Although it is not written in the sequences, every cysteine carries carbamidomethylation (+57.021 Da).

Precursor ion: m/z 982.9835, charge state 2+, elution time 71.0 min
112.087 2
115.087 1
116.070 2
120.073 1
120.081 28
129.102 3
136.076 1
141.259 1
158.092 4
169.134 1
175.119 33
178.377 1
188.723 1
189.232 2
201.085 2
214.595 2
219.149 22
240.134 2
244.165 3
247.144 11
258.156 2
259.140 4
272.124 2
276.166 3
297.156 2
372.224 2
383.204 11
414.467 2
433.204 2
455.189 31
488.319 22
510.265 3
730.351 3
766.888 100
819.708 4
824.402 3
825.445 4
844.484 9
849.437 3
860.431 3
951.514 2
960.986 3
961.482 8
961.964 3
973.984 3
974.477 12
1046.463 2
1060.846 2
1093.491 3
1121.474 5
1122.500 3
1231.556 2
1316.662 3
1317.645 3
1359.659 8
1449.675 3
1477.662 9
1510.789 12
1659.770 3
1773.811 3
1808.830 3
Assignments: 112.087 -> imm(R-NH3); 120.081 -> imm(F); 136.076 -> imm(Y); 158.092 -> y1-NH3; 175.119 -> y1; 201.085 -> int AE; 219.149 -> a2; 247.144 -> b2; 258.156 -> y2-H2O; 259.140 -> y2-NH3; 276.166 -> y2; 372.224 -> y3-NH3; 455.189 -> b4; 488.319 -> y4; 824.402 -> y14^2+; 844.484 -> y7; 973.984 -> prec-H2O^2+; 974.477 -> prec-NH3^2+; 1477.662 -> b13; 1510.789 -> y13
Peptide: FVADGVFYAELNEVLTR + a sodium ion in place of a proton (+21.982 Da) (site open)
ID confidence: weak, 40%

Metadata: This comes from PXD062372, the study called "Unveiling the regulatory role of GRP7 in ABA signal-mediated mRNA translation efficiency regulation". The sample material stems from Arabidopsis thaliana. The sample: material: seedlings, 3 days old; strain: Col-0; genotype: pACTIN2::FLAG-eL18y transgenic; extract: anti-FLAG immunoprecipitate; method: in-gel digest, nanoLC-MS/MS Q Exactive. Digestion of the proteins employed trypsin. The data were collected using HCD fragmentation.